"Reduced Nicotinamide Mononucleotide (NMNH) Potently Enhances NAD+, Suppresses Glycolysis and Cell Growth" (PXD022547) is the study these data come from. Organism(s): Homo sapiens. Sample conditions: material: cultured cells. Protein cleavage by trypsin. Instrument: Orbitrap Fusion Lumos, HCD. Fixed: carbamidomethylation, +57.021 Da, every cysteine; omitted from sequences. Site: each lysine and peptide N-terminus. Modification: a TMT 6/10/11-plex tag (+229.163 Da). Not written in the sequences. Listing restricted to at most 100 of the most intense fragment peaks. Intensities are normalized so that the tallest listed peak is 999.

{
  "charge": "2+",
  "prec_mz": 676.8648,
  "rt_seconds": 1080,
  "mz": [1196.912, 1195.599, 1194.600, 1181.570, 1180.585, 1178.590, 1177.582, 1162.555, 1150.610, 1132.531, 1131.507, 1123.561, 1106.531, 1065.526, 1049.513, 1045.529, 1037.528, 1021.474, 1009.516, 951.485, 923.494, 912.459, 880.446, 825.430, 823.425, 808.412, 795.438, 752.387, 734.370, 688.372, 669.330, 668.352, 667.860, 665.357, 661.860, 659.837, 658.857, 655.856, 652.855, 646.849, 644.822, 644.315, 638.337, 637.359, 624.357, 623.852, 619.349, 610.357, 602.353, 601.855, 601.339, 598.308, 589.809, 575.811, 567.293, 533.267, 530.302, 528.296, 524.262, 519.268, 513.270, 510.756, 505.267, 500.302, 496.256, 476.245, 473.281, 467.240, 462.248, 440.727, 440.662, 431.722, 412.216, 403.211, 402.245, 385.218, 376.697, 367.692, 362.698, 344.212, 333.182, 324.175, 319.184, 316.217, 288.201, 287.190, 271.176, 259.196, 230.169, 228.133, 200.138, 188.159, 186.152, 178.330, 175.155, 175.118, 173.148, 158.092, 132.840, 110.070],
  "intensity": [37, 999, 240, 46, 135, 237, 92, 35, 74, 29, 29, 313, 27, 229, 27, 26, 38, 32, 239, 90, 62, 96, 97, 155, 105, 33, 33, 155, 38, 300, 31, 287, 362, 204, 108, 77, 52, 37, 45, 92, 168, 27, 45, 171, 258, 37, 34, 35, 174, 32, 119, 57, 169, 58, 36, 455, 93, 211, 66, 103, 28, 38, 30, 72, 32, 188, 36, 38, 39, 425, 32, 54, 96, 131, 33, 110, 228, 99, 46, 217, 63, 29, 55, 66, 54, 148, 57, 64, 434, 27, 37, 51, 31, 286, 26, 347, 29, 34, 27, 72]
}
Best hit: GGPSHSAGANLR
Confidence: confident, 99%
Molecular formula: C53[13C]4H94N19[15N]O18; Theoretical neutral mass: 1351.7160 Da; Precursor error: -0.7 ppm; Intensity explained: 59%; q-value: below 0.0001; Source protein: tRNA endonuclease ANKZF1 (ANKZF1, Q9H8Y5); Position in protein: 253-264; Observed mass: 1351.715 Da; Order not fixed by the main ion series: none
Fragment matches:
110.070 imm H
158.092 y(1)-NH3
175.118 y(1)
200.138 int NL-CO
228.133 int NL
230.169 whole tag
259.196 a(1)
271.176 y(2)-NH3
287.190 b(1)
288.201 y(2)
316.217 a(2)
344.212 b(2)
367.692 b(6)-H2O²⁺
376.697 b(6)²⁺
385.218 y(3)-NH3
402.245 y(3)
403.211 b(7)-H2O²⁺
412.216 b(7)²⁺
431.722 b(8)-H2O²⁺
440.727 b(8)²⁺
467.240 b(9)-H2O²⁺
473.281 y(4)
476.245 b(9)²⁺
496.256 y(10)-H2O²⁺
500.302 a(4)
524.262 b(10)-H2O²⁺
528.296 b(4)
530.302 y(5)
533.267 b(10)²⁺
589.809 b(11)²⁺
601.339 y(6)
637.359 a(5)
665.357 b(5)
667.860 precursor-H2O²⁺
668.352 precursor-NH3²⁺
688.372 y(7)
734.370 b(6)-H2O
752.387 b(6)
808.412 y(8)-NH3
823.425 b(7)
825.430 y(8)
880.446 b(8)
912.459 y(9)
923.494 a(9)
951.485 b(9)
1009.516 y(10)
1037.528 a(10)
1049.513 y(11)-NH3
1065.526 b(10)